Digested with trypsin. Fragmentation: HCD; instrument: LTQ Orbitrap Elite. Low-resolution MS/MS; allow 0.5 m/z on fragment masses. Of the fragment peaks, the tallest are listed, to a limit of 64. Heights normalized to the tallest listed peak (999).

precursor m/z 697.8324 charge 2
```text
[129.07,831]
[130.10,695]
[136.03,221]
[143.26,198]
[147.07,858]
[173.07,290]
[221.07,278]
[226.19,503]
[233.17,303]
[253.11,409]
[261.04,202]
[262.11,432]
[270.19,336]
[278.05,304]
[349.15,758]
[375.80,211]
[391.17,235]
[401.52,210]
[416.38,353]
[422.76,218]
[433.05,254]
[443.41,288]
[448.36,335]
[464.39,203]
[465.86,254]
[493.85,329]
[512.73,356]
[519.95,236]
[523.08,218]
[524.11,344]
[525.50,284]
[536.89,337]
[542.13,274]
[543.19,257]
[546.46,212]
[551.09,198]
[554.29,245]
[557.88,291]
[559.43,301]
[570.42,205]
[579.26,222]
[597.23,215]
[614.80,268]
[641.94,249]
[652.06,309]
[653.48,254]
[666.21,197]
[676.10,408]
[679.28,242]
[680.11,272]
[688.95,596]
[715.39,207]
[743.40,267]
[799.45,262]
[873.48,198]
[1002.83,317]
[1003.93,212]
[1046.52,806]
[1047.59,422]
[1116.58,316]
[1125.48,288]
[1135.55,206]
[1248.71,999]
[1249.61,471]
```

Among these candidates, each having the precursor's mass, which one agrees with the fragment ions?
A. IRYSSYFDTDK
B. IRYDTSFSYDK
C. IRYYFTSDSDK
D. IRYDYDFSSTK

Which one? C, IRYYFTSDSDK.

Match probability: 99%
Fragment matches:
129.07,y1-H2O+
136.03,immonium Y
147.07,y1+
253.11,b2-NH3+
262.11,y2+
270.19,b2+
349.15,y3+
391.17,y7-H2O++
422.76,b6++
551.09,y5+
579.26,b4-NH3+
652.06,y6+
688.95,prec-H2O++
715.39,a5+
743.40,b5+
799.45,y7+
1046.52,b8+
1047.59,b8+ M+1
1125.48,y9+